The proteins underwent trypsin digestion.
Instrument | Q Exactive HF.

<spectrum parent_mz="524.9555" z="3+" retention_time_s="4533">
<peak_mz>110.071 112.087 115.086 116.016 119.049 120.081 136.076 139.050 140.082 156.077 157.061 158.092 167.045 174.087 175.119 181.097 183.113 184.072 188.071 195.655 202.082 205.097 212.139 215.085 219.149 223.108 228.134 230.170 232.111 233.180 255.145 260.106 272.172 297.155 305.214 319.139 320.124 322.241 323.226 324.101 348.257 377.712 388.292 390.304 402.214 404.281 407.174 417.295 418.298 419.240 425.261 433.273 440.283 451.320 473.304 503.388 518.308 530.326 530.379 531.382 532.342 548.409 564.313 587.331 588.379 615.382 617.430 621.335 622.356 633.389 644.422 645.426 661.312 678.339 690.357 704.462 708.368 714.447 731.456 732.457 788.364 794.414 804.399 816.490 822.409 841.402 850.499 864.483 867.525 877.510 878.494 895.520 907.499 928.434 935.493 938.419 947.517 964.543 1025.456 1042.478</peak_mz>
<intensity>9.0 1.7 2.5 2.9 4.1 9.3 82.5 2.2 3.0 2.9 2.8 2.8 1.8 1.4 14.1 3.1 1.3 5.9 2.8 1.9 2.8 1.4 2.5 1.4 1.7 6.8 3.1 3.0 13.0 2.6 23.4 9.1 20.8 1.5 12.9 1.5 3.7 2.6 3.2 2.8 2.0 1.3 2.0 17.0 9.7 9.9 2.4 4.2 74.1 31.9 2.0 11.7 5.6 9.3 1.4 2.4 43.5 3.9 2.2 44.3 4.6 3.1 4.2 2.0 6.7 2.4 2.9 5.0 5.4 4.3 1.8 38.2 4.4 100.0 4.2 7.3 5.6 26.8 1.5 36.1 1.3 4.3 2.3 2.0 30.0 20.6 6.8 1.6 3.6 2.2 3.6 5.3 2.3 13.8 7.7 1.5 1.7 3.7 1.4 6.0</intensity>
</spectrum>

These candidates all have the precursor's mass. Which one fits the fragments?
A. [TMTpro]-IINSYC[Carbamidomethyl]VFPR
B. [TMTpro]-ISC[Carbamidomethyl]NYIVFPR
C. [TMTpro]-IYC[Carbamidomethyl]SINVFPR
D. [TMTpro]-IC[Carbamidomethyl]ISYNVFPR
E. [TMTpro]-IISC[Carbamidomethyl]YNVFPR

The answer is [TMTpro]-IINSYC[Carbamidomethyl]VFPR, option A. Matches among the b and y ions: 13 for A, 5 for B, 5 for C, 5 for D and 7 for E.

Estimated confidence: 0.99
Fragment assignments: R-NH3 immonium (112.087); F immonium (120.081); Y immonium (136.076); y1-NH3 (158.092); internal NS-CO (174.087); y1 (175.119); internal NS-H2O (184.072); internal NS (202.082); internal IN (228.134); internal C[Carbamidomethyl]V-CO (232.111); y2-NH3 (255.145); internal C[Carbamidomethyl]V (260.106); y2 (272.172); tag ion (305.214); internal YC[Carbamidomethyl] (324.101); a1 (390.304); y3-NH3 (402.214); internal C[Carbamidomethyl]VF (407.174); b1 (418.298); y3 (419.240); a2 (503.388); y4 (518.308); b2 (531.382); a3 (617.430); b3 (645.426); y5-NH3 (661.312); y5 (678.339); a4 (704.462); b4-H2O (714.447); b4 (732.457); y6 (841.402); a5 (867.525); b5-H2O (877.510); b5-NH3 (878.494); b5 (895.520); y7 (928.434); y8-NH3 (1025.456); y8 (1042.478)